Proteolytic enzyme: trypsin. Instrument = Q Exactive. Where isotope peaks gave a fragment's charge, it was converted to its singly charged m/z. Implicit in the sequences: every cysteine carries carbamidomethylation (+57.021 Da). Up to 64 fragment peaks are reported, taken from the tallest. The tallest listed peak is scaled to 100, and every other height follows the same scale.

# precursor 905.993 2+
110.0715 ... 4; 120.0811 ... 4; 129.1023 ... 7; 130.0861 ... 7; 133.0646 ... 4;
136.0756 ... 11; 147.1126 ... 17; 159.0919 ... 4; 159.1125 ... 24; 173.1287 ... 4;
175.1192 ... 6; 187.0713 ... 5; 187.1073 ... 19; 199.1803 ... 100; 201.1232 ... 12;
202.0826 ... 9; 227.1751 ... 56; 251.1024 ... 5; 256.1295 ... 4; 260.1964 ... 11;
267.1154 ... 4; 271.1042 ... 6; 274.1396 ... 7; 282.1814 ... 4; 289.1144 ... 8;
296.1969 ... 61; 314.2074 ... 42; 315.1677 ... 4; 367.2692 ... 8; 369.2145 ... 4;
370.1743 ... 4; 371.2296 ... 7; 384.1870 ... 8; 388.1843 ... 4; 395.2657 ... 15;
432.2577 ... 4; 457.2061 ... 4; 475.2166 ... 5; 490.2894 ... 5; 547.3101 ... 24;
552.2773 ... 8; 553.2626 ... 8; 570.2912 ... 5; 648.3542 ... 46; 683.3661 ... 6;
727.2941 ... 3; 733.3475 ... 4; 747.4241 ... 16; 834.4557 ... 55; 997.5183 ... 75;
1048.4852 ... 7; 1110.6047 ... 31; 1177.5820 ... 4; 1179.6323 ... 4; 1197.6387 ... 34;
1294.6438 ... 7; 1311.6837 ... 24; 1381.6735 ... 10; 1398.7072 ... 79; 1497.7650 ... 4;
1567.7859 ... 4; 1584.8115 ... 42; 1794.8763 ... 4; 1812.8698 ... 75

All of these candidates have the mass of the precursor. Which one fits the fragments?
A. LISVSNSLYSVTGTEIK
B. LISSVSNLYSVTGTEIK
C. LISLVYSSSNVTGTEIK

(A)
Compare the matched b and y ions: 16 for A, 14 for B and 10 for C.

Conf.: firm
Interpreted peaks:
  199.1803 a2+
  1398.7072 y13+
  997.5183 y9+
  296.1969 b3-H2O+
  227.1751 b2+
  834.4557 y8+
  648.3542 y6+
  314.2074 b3+
  1584.8115 y15+
  1197.6387 y11+
  1110.6047 y10+
  159.1125 internal SV-CO
  547.3101 y5+
  1311.6837 y12+
  187.1073 internal SV
  147.1126 y1+
  747.4241 y7+
  395.2657 b4-H2O+
  201.1232 internal IS
  260.1964 y2+
  136.0756 Y immonium
  1381.6735 y13-NH3+
  202.0826 internal SN
  289.1144 internal SNS
  1294.6438 y12-NH3+
  130.0861 y1-NH3+
  371.2296 y3-H2O+
  274.1396 internal SVS
  129.1023 y1-H2O+
  271.1042 internal SNS-H2O
  683.3661 b7-H2O+
  490.2894 y4+
  251.1024 internal YS
  1567.7859 y15-NH3+
  256.1295 internal SVS-H2O
  1497.7650 y14+
  388.1843 internal SVSN
  173.1287 internal IS-CO
  315.1677 internal NSL
  1179.6323 y11-H2O+